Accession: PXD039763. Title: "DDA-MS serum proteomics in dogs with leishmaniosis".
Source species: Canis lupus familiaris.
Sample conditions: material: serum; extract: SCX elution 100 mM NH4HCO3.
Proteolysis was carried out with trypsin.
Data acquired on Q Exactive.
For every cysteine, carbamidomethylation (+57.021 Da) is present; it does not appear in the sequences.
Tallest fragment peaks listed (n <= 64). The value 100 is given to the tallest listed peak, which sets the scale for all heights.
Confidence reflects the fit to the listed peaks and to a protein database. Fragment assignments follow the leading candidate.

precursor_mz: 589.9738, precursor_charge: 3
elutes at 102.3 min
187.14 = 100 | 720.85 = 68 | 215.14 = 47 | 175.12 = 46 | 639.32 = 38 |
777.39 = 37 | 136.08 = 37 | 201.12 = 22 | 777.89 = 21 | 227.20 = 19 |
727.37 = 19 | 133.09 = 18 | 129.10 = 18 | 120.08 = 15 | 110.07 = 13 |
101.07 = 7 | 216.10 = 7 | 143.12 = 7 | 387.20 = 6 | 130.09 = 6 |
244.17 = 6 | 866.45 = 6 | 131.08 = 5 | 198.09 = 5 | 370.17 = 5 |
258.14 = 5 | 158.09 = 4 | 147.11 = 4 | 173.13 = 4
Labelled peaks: 175.12 y1; 387.20 y3; 727.37 y7; 639.32 y12++; 720.85 y13++; 777.39 y14++; 215.14 b2; 158.09 y1-NH3; 370.17 y3-NH3; 866.45 y8-NH3; 187.14 a2; 136.08 imm(Y)
Candidate: TLIYGSSYRPSGVPDR [good, 90%]
Backbone bonds with an ion: 6 of 15
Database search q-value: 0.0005
Neutral mass: 1766.900 Da
Residues the ladder does not order: T1-L2, G5-R9, P10-V13, P14-D15